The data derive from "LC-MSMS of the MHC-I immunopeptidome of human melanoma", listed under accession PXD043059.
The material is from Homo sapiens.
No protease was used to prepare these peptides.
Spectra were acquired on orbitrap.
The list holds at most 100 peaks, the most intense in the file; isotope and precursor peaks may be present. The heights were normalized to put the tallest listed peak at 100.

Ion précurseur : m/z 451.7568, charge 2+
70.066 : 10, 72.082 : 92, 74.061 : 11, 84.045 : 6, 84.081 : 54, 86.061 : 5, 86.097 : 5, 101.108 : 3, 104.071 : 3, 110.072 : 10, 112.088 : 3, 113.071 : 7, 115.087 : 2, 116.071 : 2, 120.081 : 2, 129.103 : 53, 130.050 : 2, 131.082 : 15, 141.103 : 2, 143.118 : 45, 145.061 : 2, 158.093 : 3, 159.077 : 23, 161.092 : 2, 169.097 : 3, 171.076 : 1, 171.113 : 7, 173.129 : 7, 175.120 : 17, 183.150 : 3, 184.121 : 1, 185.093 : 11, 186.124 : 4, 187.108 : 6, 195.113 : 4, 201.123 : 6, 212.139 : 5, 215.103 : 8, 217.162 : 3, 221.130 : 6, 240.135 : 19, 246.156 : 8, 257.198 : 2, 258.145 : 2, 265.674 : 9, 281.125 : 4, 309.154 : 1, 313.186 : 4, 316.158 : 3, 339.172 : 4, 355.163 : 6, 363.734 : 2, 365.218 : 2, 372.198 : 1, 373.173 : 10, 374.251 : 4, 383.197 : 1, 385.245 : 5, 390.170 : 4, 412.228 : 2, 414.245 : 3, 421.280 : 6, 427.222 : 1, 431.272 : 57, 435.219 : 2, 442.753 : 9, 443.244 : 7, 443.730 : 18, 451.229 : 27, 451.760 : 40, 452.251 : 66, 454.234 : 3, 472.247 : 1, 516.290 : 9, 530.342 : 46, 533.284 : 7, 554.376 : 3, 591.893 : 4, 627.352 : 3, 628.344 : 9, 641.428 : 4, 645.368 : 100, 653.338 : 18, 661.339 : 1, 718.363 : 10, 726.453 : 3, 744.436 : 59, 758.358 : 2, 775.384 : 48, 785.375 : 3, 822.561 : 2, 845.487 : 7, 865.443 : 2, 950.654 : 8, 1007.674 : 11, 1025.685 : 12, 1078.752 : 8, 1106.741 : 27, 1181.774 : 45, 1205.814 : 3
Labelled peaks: 72.082 (imm(V)) | 74.061 (imm(T)) | 84.081 (imm(K-NH3)) | 101.108 (imm(K)) | 112.088 (imm(R-NH3)) | 131.082 (a2) | 158.093 (y1-NH3) | 159.077 (b2) | 173.129 (internal TV-CO) | 175.120 (y1) | 186.124 (internal GK) | 187.108 (internal VD-CO) | 201.123 (internal TV) | 215.103 (internal VD) | 240.135 (b3-H2O) | 246.156 (y2) | 258.145 (b3) | 265.674 (y5 2+) | 355.163 (b4-H2O) | 373.173 (b4) | 374.251 (y3) | 414.245 (y4-NH3) | 431.272 (y4) | 442.753 (precursor-H2O 2+) | 443.244 (precursor-NH3 2+) | 451.760 (precursor 2+) | 454.234 (b5-H2O) | 530.342 (y5) | 628.344 (y6-NH3) | 645.368 (y6) | 744.436 (y7) | 845.487 (y8)
Putative IDs:
* GTVDVGKAR, 99%
Formula: C37H67N13O13
Theoretical neutral mass: 901.4981 Da
Mass error: +1.0 ppm
Explained intensity: 52%
Bonds covered: 8 of 8
Protein: ADP-ribosylation factor-related protein 1 (ARFRP1, Q13795)
Residues: 62-70
Stretches of unproven order: none